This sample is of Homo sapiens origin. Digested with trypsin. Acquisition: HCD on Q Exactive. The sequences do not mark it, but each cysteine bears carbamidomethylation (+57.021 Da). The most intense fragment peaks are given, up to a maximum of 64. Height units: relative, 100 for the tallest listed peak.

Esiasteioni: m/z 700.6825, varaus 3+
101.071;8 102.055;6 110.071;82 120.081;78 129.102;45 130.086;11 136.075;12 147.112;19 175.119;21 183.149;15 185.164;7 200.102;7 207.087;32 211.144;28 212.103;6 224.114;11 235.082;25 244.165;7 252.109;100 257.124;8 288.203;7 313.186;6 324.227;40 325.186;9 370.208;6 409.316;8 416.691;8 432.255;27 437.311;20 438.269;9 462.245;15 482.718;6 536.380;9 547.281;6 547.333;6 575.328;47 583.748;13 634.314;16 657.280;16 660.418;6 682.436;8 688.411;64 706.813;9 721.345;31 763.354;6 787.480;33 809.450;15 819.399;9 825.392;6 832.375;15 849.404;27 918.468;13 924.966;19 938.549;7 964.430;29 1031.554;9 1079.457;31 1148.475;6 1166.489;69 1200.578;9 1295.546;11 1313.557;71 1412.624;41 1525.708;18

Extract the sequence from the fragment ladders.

The precursor sits at m/z 700.6825 with charge 3+, so the neutral mass is 2099.026 Da.

We read the y series from the C-terminus, starting from water plus a proton (19.018):
y1 175.119: +156.101 = R
y3 432.255: +257.136 = a gap (could be A + W, or E + K, or R + T, in either order)
y4 547.281: +115.026 = D
y5 634.314: +87.033 = S
y6 721.345: +87.031 = S
y7 849.404: +128.059 = Q
y8 964.430: +115.026 = D
y9 1079.457: +115.027 = D
y10 1166.489: +87.032 = S
y11 1313.557: +147.068 = F
y12 1412.624: +99.067 = V
y13 1525.708: +113.084 = L/I
Difference between MH+ and the last y ion: 574.32 = an unread stretch

b ladder, starting at 1.007 for a proton, read from the N-terminus:
b2 252.109: +251.102 = a gap (could be H + N, in either order)
b4 462.245: +210.136 = a gap (could be L/I + P, in either order)
b5 575.328: +113.083 = L/I
b6 688.411: +113.083 = L/I
b7 787.480: +99.069 = V

That gives {251.102}{210.136}LLVFSDDQSSD{257.136}R; these steps do not settle the rest. Mass does not tell L from I, so L stands for either.

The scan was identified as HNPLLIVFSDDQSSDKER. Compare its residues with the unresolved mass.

The gap of 251.102 is HN, calculated 251.102.
The gap of 210.136 is PL, calculated 210.137.
The gap of 257.136 is KE, calculated 257.138.
Calculated mass 2099.028 Da; observed 2099.026 Da.

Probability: 99%
Ion assignments: 101.071 immonium Q, 102.055 immonium E, 110.071 immonium H, 120.081 immonium F, 175.119 y1, 183.149 internal PL-CO, 211.144 internal PL, 212.103 internal NP, 224.114 a2, 235.082 b2-NH3, 252.109 b2, 324.227 internal PLL, 325.186 internal NPL, 416.691 y7-NH3^2, 432.255 y3, 437.311 internal PLLI, 438.269 internal NPLL, 462.245 b4, 482.718 y8^2, 536.380 internal PLLIV, 547.281 y4, 547.333 a5, 575.328 b5, 583.748 y10^2, 634.314 y5, 657.280 y11^2, 660.418 a6, 688.411 b6, 706.813 y12^2, 721.345 y6, 763.354 y13^2, 787.480 b7, 832.375 y7-NH3, 849.404 y7, 924.966 y16^2, 964.430 y8, 1079.457 y9, 1148.475 y10-H2O, 1166.489 y10, 1295.546 y11-H2O, 1313.557 y11, 1412.624 y12, 1525.708 y13